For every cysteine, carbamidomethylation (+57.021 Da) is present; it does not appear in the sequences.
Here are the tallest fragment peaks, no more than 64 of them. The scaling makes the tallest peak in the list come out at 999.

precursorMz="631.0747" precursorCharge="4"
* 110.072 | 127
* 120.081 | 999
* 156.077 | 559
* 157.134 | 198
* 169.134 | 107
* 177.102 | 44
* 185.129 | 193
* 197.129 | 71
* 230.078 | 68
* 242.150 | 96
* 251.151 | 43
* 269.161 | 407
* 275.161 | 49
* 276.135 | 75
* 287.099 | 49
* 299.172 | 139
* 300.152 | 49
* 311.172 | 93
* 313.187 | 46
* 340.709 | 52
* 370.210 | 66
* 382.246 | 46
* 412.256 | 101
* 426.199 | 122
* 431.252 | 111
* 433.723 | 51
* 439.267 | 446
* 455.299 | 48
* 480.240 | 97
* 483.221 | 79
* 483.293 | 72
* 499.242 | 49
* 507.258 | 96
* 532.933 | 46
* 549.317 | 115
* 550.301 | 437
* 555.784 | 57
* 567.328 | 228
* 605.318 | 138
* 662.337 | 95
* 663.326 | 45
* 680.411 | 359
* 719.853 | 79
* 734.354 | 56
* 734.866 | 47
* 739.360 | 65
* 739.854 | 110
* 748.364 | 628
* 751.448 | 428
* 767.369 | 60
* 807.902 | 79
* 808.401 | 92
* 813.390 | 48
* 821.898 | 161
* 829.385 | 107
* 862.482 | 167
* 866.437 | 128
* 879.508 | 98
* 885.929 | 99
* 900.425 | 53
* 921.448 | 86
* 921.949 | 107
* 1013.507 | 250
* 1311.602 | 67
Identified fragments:
| m/z | ion |
|---|---|
| 120.081 | immonium F |
| 748.364 | b14++ |
| 156.077 | y1 |
| 439.267 | y4 |
| 550.301 | y5-NH3 |
| 751.448 | y7 |
| 269.161 | y2 |
| 680.411 | y6 |
| 1013.507 | b9 |
| 567.328 | y5 |
| 157.134 | a2 |
| 185.129 | b2 |
| 862.482 | y8-NH3 |
| 821.898 | b15++ |
| 299.172 | internal LQG |
| 605.318 | b11++ |
| 866.437 | b8 |
| 110.072 | immonium H |
| 426.199 | internal PVND |
| 739.854 | b14-NH3++ |
| 169.134 | internal PV-CO |
| 921.949 | b17++ isotope |
| 412.256 | internal LQGI |
| 885.929 | b16++ |
| 879.508 | y8 |
| 480.240 | b13+++ |
| 507.258 | b9++ |
| 242.150 | internal LQ |
| 662.337 | b12++ |
| 311.172 | internal PVN |
| 921.448 | b17++ |
| 719.853 | b13++ |
| 483.221 | internal PVNDG |
| 276.135 | internal FQ |
| 197.129 | internal PV |
| 230.078 | internal ND |
| 370.210 | internal ALQG |
| 739.360 | b14-H2O++ |
| 767.369 | b7 |
| 555.784 | b10++ |
| 340.709 | y6++ |
| 433.723 | b8++ |
| 287.099 | internal NDG |
| 499.242 | b14+++ |
| 813.390 | b15-NH3++ |
| 313.187 | internal QAL |
| 382.246 | y3 |
| 251.151 | y2-H2O |
Potential peptides:
- IADSKDHVFPVNDGFQALQGIIH 99%
Modified residues: none
Formula: C114H173N31O34
Calculated mass: 2520.2761 Da
Matched intensity: 88%
Protein match: Anthrax toxin receptor 1 (ANTXR1, Q9H6X2)
Organism: Homo sapiens
Order not fixed by the main ion series: I1-A2, D3-H7

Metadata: Source organism: Homo sapiens. Precursors were fragmented using HCD.